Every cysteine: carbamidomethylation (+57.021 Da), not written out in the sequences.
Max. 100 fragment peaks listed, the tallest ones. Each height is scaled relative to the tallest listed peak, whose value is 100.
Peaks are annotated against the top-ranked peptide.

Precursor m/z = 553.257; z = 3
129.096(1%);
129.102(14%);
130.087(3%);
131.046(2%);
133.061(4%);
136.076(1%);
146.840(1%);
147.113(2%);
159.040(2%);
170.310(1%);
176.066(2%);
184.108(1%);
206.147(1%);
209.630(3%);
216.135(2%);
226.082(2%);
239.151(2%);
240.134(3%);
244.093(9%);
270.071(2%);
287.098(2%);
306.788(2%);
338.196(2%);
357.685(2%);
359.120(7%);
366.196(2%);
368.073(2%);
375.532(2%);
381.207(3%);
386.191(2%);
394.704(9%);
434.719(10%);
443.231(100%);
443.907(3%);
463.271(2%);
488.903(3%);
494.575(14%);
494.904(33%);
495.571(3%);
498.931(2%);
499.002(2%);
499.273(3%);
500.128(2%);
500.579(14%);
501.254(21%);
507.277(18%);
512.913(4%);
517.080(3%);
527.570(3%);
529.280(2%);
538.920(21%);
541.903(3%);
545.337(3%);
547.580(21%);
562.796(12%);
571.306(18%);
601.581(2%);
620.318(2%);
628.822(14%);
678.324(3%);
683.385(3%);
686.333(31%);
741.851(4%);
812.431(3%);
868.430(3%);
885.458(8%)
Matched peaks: 209.630 y3++ +RSR, 366.196 y6++ +PSE, 394.704 y7++ +G, 885.458 y8 +P, 443.231 y8++, 507.277 y9++ +K, 571.306 y10++ +Q, 628.822 y11++ +D, 686.333 y12++ +D, 500.579 y13+++ +Q, 159.040 b1 +[+43.0058]-D, 287.098 b2 +Q, 529.280 y4-H2O, 357.685 y6-NH3++, 386.191 y7-NH3++, 868.430 y8-NH3, 434.719 y8-NH3++, 562.796 y10-NH3++, 741.851 y13-NH3++, 270.071 b2-NH3, 500.128 b4-NH3, 131.046 a1, 547.580 precursor-NH3+++, 244.093 int. QD, 359.120 int. QDD
First choice: [+43.0058]-DQDDQKPGPSERSR (99%)
Elemental formula: C64H104N24O28; Bond coverage: 9 of 13; Organism: Homo sapiens; Residues the ladder does not order: P9-E11, R12-R14

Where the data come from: The biological material was derived from Homo sapiens. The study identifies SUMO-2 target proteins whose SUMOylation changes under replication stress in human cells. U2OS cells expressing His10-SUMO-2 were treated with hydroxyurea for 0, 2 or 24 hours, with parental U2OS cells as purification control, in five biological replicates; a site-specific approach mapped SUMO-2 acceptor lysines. Recorded for this sample: strain: U2OS; treatment: untreated; time: 0 h; extract: His10-SUMO-2 conjugate purification (denaturing). Digestion enzyme: trypsin. The data were collected using HCD fragmentation.